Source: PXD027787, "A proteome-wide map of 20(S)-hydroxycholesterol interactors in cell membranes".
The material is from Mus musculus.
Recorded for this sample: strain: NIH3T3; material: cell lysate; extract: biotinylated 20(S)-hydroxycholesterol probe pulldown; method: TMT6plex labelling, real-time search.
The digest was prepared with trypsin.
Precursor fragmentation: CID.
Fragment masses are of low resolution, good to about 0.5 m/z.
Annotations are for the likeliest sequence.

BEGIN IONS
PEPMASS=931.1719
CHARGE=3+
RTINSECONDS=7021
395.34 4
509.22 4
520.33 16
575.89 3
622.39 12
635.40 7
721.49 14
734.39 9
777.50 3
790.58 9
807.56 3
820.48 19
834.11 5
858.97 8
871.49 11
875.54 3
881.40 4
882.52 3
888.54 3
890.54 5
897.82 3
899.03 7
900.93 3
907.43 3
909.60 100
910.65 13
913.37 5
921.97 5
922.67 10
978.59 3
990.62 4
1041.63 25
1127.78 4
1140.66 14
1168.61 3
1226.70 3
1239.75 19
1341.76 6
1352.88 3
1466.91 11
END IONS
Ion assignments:
734.39 → b9^2
834.11 → b12^2
881.40 → y6
575.89 → b6^2
978.59 → y7
907.43 → b13^2
Putative peptide: (+229.16)-YSTK(+229.16)PDAVFAGAM(+15.99)PTM(+15.99)ASVK(+229.16) (prob. 0.90)
PTMs: a TMT 6/10/11-plex tag on the N-terminus, a TMT 6/10/11-plex tag on K4, oxidation on M13, oxidation on M16 and a TMT 6/10/11-plex tag on K20; Elemental formula: C116[13C]12H206N25[15N]3O36S2; Calculated monoisotopic mass: 2790.4905 Da; Error: +1.2 ppm; Bond coverage: 5 of 19; Protein match: Protein C-mannosyl-transferase DPY19L1 (Dpy19l1, A6X919); Location: 615-634; Organism: Mus musculus; Observed mass: 2790.494 Da; Residues the ladder does not order: Y1-D6, A7-F9, A10-A12, T15-K20